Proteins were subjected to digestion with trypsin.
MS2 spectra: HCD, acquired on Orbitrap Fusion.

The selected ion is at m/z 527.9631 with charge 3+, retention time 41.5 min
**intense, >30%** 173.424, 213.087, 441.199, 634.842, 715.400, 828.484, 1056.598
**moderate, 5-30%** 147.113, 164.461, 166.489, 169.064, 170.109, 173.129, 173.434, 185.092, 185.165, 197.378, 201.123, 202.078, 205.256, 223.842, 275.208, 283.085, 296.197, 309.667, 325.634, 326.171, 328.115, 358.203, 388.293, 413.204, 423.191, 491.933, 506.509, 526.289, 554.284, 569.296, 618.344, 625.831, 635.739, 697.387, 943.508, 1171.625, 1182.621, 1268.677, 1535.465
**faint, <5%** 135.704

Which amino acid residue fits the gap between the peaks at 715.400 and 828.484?
The residue matching the gap of 113.084 is leucine or isoleucine (L/I), residue mass 113.084.

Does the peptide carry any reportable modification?
Negative.

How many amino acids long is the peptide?
Length: 14 residues.

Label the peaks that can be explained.
y1 +K	147.113
y2 +K	275.208
y3 +L	388.293
y5 +DD	618.344
y6 +P	715.400
y6(2+)	358.203
y7 +L	828.484
y8 +D	943.508
y9 +L	1056.598
y10 +D	1171.625
y11 +P	1268.677
y11(2+)	634.842
b2 +LS	201.123
b5 +IPD	526.289
y6-18	697.387
y11-18(2+)	625.831
b3-18	296.197
a2	173.129
int. PD-28	185.092
int. PD	213.087
int. IPD	326.171
int. PDD	328.115
int. SIPD	413.204
int. PDLD	441.199
int. PDLDL	554.284
int. PDDLK	569.296

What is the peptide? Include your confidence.
1) LSIPDLDLPDDLKK: near certain, 99%